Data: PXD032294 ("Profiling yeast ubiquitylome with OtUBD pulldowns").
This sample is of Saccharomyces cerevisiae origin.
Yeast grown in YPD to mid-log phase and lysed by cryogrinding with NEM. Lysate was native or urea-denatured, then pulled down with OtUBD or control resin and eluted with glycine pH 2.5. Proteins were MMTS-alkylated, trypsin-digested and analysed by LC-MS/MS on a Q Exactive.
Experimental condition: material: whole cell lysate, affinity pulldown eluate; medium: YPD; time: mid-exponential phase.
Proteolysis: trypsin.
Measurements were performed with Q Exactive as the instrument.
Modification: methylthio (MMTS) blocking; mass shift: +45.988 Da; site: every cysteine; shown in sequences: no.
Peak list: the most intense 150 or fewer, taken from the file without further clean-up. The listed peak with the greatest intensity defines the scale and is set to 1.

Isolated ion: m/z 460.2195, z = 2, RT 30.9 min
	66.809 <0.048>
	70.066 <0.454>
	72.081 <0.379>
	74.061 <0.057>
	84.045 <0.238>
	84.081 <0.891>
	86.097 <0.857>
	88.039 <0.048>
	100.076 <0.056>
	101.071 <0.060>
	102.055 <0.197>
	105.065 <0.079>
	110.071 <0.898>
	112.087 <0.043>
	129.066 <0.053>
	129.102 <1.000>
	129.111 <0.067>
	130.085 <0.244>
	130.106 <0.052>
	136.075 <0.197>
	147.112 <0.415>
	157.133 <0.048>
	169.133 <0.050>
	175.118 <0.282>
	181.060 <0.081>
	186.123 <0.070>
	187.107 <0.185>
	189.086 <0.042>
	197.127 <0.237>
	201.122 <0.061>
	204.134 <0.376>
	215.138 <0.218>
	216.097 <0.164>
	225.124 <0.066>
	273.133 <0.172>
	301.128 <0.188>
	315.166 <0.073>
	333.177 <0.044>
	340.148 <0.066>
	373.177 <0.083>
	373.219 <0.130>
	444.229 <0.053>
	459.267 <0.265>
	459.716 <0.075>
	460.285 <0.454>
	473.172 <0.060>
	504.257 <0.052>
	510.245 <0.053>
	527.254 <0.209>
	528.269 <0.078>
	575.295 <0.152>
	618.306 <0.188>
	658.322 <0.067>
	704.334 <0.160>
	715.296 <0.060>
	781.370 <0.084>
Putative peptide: SQEAMPTR 0.90
PTMs: none
Theoretical neutral mass: 918.4229 Da
Intensity explained: 18%
Cleavages seen: 5 of 7
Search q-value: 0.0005
Species: Saccharomyces cerevisiae
Neutral mass: 918.424 Da
Order not fixed by the main ion series: S1-Q2, P6-T7
Peak annotations: 175.118 = y1; 373.219 = y3; 504.257 = y4; 575.295 = y5; 704.334 = y6; 216.097 = b2; 70.066 = imm(P); 74.061 = imm(T); 84.045 = imm(E-H2O); 101.071 = imm(Q); 102.055 = imm(E); 112.087 = imm(R-NH3)